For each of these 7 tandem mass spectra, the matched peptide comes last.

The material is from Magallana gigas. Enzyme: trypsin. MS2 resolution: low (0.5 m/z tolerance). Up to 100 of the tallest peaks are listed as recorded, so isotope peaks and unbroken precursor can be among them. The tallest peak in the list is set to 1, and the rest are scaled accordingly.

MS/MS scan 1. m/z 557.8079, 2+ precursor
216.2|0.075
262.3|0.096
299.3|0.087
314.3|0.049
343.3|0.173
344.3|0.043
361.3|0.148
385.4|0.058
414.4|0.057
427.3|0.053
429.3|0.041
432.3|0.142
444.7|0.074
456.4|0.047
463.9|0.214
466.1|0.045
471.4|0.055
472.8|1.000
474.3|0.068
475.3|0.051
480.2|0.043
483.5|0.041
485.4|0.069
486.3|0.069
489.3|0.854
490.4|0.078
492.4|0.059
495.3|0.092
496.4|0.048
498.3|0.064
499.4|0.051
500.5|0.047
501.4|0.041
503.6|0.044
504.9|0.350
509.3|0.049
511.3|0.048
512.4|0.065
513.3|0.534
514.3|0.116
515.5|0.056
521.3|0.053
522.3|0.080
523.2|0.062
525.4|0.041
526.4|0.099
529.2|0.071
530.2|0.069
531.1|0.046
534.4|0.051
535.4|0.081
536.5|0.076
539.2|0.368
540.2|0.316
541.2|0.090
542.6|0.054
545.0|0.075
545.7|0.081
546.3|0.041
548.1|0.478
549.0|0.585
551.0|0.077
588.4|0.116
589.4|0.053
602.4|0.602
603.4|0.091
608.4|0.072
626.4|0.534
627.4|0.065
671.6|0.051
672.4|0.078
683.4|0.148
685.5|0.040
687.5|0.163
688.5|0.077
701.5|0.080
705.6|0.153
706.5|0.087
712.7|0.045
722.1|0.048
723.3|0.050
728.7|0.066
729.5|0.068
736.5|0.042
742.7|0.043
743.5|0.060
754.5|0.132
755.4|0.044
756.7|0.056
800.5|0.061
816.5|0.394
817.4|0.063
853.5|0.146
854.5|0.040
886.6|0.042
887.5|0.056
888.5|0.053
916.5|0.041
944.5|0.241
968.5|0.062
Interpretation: GIQDVLGAVDK, 99%
Mass error: -1.6 ppm
Peaks accounted for: 262.3 is y2, 299.3 is b3, 343.3 is y3-H2O, 361.3 is y3, 432.3 is y4, 463.9 is y9-H2O++, 472.8 is y9++, 489.3 is y5, 490.4 is y5 isotope, 495.3 is b5-H2O, 513.3 is b5, 514.3 is b5 isotope, 549.0 is parent-H2O++, 602.4 is y6, 603.4 is y6 isotope, 608.4 is b6-H2O, 626.4 is b6, 627.4 is b6 isotope, 683.4 is b7, 701.5 is y7, 736.5 is b8-H2O, 754.5 is b8, 755.4 is b8 isotope, 816.5 is y8, 817.4 is y8 isotope, 853.5 is b9, 854.5 is b9 isotope, 944.5 is y9, 968.5 is b10

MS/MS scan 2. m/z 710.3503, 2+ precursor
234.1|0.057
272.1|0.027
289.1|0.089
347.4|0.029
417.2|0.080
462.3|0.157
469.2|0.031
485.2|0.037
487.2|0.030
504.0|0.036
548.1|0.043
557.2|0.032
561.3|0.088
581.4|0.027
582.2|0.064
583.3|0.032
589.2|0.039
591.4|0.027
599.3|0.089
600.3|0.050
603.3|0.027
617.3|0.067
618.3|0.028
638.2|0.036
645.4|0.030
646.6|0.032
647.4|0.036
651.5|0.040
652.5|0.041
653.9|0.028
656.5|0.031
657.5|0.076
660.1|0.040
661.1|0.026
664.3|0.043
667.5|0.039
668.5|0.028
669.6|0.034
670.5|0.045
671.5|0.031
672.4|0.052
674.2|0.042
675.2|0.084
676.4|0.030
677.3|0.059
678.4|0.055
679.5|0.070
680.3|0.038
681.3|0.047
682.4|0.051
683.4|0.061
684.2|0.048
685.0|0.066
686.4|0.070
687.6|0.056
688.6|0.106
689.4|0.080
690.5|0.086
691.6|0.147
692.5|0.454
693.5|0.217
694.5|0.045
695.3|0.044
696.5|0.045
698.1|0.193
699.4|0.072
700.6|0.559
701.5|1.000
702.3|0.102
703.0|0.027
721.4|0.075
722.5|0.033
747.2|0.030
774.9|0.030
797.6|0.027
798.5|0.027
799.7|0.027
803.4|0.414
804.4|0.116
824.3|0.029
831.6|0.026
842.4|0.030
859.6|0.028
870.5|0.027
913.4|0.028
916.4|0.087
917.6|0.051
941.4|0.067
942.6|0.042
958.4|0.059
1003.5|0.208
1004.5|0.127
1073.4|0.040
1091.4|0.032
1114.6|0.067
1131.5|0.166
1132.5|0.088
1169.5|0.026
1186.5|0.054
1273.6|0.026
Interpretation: C(cam)QQSINQVDISK, 99%
Mass error: +2.6 ppm
Peaks accounted for: 234.1 is y2, 272.1 is b2-NH3, 289.1 is b2, 417.2 is b3, 462.3 is y4, 487.2 is b4-NH3, 561.3 is y5, 589.2 is a5, 599.3 is b5-H2O, 617.3 is b5, 618.3 is b5 isotope, 689.4 is y6, 701.5 is parent-H2O++, 803.4 is y7, 804.4 is y7 isotope, 916.4 is y8, 917.6 is y8 isotope, 941.4 is b8-NH3, 958.4 is b8, 1003.5 is y9, 1004.5 is y9 isotope, 1073.4 is b9, 1114.6 is y10-NH3, 1131.5 is y10, 1132.5 is y10 isotope, 1169.5 is b10-NH3, 1186.5 is b10, 1273.6 is b11

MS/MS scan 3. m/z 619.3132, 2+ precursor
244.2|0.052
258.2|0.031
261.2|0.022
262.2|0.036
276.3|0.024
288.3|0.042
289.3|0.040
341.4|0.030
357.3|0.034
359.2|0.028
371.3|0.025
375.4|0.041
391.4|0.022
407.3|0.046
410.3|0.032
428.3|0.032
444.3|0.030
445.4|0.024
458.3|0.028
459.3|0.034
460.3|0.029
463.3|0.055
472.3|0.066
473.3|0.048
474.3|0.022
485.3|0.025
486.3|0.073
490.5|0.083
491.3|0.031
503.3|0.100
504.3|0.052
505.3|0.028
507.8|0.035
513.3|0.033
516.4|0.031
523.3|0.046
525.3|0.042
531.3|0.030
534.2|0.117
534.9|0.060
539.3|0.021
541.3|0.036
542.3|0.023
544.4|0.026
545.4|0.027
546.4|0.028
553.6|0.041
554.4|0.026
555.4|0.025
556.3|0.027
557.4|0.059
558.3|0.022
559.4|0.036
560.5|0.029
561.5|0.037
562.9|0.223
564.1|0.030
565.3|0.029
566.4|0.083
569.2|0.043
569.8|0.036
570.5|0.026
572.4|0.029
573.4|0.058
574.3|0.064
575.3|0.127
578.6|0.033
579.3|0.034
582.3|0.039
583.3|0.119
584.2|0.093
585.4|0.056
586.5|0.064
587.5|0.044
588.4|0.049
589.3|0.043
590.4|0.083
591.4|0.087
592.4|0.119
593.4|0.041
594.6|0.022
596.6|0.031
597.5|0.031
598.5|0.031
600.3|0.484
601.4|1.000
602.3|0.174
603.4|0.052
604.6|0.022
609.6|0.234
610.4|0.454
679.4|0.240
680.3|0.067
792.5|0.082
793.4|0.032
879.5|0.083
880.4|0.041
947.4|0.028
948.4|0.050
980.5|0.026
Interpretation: IGSTSISEC(cam)KR, 99%
Mass error: -1.1 ppm
Source protein: Signal peptide, CUB and EGF-like domain-containing protein 1 (CGI_10004590, K1PHT2)
Peaks accounted for: 258.2 is b3, 359.2 is b4, 428.3 is b5-H2O, 463.3 is y3, 534.2 is y9++, 541.3 is b6-H2O, 559.4 is b6, 562.9 is y10++, 575.3 is y4-NH3, 592.4 is y4, 593.4 is y4 isotope, 610.4 is parent-H2O++, 679.4 is y5, 680.3 is y5 isotope, 792.5 is y6, 793.4 is y6 isotope, 879.5 is y7, 880.4 is y7 isotope, 980.5 is y8

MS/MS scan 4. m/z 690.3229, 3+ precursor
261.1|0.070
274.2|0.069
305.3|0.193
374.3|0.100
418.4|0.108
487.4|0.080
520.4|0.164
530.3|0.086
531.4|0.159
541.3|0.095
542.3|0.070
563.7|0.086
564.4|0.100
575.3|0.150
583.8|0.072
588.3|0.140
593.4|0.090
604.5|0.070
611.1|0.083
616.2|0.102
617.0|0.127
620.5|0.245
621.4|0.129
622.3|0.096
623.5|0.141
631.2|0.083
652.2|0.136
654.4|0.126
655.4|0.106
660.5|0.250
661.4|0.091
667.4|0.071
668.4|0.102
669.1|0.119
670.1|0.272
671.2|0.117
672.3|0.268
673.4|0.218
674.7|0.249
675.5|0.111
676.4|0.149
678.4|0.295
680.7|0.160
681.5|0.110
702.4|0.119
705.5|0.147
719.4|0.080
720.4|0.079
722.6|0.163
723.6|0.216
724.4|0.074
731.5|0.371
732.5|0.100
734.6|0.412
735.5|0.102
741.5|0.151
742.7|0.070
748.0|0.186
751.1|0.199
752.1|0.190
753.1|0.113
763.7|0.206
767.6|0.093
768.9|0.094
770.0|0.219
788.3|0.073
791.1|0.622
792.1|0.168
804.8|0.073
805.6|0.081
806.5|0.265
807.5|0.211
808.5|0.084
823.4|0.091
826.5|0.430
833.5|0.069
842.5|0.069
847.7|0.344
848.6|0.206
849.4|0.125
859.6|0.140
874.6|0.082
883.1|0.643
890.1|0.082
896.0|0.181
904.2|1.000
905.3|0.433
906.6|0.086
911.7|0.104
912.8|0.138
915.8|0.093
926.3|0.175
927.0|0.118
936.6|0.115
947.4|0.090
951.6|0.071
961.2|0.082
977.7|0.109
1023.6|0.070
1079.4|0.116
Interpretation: IMDEVNFDDMQAELISAK, 99%
Mass error: -1.2 ppm
Peaks accounted for: 305.3 is y3, 418.4 is y4, 531.4 is y5, 588.3 is b5, 611.1 is y11++, 660.5 is y6, 661.4 is y6 isotope, 670.1 is b11++, 702.4 is b6, 705.5 is b12++, 731.5 is y7, 732.5 is y7 isotope, 741.5 is y13++, 770.0 is b13++, 791.1 is y14++, 826.5 is b14++, 842.5 is y8-NH3, 859.6 is y8, 883.1 is b15++, 1079.4 is b9

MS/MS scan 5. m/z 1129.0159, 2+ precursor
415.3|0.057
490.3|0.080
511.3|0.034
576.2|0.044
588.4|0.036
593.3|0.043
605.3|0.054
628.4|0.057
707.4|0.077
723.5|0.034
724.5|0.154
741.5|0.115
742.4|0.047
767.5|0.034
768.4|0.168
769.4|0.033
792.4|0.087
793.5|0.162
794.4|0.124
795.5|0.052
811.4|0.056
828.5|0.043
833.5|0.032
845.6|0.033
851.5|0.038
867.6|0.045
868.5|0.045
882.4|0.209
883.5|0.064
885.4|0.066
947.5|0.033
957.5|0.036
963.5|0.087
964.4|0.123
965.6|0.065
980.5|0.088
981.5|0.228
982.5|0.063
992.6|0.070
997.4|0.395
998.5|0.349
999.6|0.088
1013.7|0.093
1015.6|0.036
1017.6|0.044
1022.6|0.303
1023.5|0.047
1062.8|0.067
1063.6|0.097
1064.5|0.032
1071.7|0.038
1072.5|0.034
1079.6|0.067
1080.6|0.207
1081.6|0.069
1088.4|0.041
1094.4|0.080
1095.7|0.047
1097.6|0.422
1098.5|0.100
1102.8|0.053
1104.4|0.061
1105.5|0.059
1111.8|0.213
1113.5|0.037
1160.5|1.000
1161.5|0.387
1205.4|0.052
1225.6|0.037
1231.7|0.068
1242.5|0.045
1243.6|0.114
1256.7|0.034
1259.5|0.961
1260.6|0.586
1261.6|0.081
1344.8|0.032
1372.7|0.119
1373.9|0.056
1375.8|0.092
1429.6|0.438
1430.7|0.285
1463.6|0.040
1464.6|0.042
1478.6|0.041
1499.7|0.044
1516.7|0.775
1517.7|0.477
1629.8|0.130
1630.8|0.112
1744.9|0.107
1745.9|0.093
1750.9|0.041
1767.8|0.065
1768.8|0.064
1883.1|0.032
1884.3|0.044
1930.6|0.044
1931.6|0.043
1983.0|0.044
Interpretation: NVNGQDISGIVYDNYDDVEK, 99%
Mass error: -0.4 ppm
Peaks accounted for: 490.3 is y4, 605.3 is y5, 628.4 is b6, 723.5 is b7-H2O, 724.5 is b7-NH3, 741.5 is b7, 742.4 is b7 isotope, 768.4 is y6, 769.4 is y6 isotope, 811.4 is b8-NH3, 828.5 is b8, 868.5 is b9-NH3, 882.4 is y7, 883.5 is y7 isotope, 885.4 is b9, 980.5 is b10-H2O, 981.5 is b10-NH3, 982.5 is b10-NH3 isotope, 997.4 is y8, 1013.7 is y18-H2O++, 1022.6 is y18++, 1079.6 is b11-H2O, 1080.6 is b11-NH3, 1081.6 is b11-NH3 isotope, 1097.6 is b11, 1098.5 is b11 isotope, 1160.5 is y9, 1161.5 is y9 isotope, 1243.6 is b12-NH3, 1259.5 is y10, 1372.7 is y11, 1375.8 is b13, 1429.6 is y12, 1430.7 is y12 isotope, 1499.7 is y13-NH3, 1516.7 is y13, 1517.7 is y13 isotope, 1629.8 is y14, 1630.8 is y14 isotope, 1744.9 is y15, 1745.9 is y15 isotope, 1750.9 is b16-NH3, 1767.8 is b16, 1768.8 is b16 isotope

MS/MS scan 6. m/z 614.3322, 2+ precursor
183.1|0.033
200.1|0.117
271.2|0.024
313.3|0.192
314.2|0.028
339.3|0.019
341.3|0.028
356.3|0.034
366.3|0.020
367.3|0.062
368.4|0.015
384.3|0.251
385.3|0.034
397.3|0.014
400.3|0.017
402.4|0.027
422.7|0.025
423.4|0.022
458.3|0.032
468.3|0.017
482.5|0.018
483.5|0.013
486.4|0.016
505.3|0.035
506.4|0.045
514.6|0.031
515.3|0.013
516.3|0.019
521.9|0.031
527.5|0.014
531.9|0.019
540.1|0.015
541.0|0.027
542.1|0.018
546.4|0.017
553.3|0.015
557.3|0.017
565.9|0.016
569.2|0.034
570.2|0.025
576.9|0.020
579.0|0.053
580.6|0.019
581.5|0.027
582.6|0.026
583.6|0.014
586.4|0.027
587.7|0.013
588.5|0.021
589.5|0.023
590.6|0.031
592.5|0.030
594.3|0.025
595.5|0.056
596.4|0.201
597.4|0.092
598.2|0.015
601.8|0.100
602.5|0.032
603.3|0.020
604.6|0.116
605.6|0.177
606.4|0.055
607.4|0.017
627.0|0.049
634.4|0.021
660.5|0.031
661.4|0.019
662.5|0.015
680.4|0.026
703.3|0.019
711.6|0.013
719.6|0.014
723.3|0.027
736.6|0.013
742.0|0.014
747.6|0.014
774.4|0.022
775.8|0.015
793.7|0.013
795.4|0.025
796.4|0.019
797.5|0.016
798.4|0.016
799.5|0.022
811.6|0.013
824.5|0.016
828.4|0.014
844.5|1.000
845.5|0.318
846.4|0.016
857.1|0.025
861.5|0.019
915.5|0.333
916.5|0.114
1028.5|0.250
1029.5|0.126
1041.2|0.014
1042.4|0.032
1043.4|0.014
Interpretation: AQLAPIETQEK, 99%
Mass error: -0.7 ppm
Source protein: Thymosin beta-4 (CGI_10009700, K1QM61)
Peaks accounted for: 183.1 is b2-NH3, 200.1 is b2, 313.3 is b3, 366.3 is b4-H2O, 367.3 is b4-NH3, 368.4 is b4-NH3 isotope, 384.3 is b4, 385.3 is b4 isotope, 422.7 is y7++, 458.3 is y8++, 505.3 is y4, 594.3 is b6, 605.6 is parent-H2O++, 634.4 is y5, 723.3 is b7, 844.5 is y7, 845.5 is y7 isotope, 915.5 is y8, 916.5 is y8 isotope, 1028.5 is y9, 1029.5 is y9 isotope

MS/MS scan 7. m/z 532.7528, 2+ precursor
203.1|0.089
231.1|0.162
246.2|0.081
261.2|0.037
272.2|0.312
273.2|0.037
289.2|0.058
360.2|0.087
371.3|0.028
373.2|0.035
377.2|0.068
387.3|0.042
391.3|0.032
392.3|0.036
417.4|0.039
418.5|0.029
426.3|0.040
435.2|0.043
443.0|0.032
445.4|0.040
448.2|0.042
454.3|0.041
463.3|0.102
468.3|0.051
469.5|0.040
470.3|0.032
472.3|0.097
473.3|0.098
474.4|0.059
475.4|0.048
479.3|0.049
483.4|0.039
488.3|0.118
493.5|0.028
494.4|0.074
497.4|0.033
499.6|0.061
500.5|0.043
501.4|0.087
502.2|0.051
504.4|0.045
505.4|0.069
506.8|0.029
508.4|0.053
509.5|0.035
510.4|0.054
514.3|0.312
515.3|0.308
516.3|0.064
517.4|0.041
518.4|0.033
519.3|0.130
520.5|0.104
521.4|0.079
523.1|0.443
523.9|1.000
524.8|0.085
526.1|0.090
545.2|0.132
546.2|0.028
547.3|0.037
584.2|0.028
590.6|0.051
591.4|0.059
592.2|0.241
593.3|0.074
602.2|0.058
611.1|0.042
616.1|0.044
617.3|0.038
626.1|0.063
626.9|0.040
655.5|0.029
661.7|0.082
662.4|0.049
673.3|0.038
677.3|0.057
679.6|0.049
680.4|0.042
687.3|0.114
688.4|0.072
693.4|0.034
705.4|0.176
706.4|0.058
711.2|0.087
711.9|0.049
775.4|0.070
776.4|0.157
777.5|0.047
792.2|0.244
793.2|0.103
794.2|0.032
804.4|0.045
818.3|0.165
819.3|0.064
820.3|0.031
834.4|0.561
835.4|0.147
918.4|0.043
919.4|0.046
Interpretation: TEEIEAMNK, 90%
Mass error: +5.1 ppm
Peaks accounted for: 203.1 is a2, 231.1 is b2, 261.2 is y2, 360.2 is b3, 463.3 is y4, 473.3 is b4, 523.9 is parent-H2O++, 592.2 is y5, 593.3 is y5 isotope, 673.3 is b6, 705.4 is y6, 706.4 is y6 isotope, 776.4 is a7, 804.4 is b7, 834.4 is y7, 835.4 is y7 isotope, 918.4 is b8